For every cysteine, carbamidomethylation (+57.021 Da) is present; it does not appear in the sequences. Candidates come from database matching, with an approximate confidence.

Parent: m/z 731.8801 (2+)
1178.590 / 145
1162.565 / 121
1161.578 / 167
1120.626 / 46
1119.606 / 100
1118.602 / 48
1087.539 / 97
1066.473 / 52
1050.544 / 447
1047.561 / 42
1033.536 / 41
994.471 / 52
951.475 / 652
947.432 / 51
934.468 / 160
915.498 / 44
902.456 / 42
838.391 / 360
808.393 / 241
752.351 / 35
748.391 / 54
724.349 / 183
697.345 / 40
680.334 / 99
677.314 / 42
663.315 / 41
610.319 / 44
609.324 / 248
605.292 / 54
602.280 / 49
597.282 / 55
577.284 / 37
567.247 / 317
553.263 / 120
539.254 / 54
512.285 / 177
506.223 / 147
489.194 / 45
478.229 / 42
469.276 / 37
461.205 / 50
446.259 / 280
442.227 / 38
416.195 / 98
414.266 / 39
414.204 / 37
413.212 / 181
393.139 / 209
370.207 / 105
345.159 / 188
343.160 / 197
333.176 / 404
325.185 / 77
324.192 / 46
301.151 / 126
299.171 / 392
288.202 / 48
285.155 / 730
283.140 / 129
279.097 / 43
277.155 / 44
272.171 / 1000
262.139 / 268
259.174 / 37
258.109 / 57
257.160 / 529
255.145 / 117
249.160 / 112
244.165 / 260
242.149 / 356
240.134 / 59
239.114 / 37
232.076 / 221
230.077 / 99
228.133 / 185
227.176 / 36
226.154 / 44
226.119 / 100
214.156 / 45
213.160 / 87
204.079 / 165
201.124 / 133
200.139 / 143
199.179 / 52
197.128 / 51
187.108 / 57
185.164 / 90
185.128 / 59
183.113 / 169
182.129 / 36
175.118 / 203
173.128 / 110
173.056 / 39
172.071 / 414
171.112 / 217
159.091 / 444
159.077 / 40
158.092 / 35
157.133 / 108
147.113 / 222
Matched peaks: 175.118 is y1, 272.171 is y2, 748.391 is y6, 934.468 is y7, 1047.561 is y8, 1118.602 is y9, 232.076 is b2, 345.159 is b3, 416.195 is b4, 158.092 is y1-NH3, 255.145 is y2-NH3, 697.345 is b6-H2O, 204.079 is a2, 159.091 is immonium W
Match: CAIALWFTLDPR - secure
Mods: only the fixed ones
Calculated mass: 1461.7439 Da
Mass error: +1.2 ppm
Explained intensity: 19%
Cleavages seen: 7 of 11
Source protein: Prolyl 3-hydroxylase 1 (P3H1, Q32P28)
Protein's organism: Homo sapiens

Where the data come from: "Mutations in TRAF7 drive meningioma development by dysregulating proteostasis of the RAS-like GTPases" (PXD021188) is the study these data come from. The biological source of the sample is Homo sapiens. enzyme=trypsin. For these measurements the instrument was Q Exactive HF.